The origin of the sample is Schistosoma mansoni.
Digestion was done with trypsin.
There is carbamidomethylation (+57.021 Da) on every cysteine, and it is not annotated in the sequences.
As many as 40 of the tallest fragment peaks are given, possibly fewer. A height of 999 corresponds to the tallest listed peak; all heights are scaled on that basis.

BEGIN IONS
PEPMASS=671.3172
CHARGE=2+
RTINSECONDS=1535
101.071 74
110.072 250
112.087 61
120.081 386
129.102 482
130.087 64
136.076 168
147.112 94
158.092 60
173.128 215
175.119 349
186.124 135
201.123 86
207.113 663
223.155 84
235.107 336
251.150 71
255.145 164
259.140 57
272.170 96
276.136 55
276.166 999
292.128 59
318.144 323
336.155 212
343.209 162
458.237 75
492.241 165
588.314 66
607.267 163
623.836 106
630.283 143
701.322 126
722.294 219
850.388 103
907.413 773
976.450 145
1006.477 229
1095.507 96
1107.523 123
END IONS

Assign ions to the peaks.
y1 175.119, y2 276.166, y5 607.267, y6 722.294, y8 907.413, y9 1006.477, y10 1107.523, b2 235.107, b3 336.155, b5 492.241, b8 850.388, y1-17 158.092, y2-17 259.140, b3-18 318.144, a2 207.113, internal-TV-28 173.128, internal-GK 186.124, internal-TV 201.123, imm R-17 112.087, imm F 120.081

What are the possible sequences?
SFTVGKN[Deamidated]DTDTR [0.99]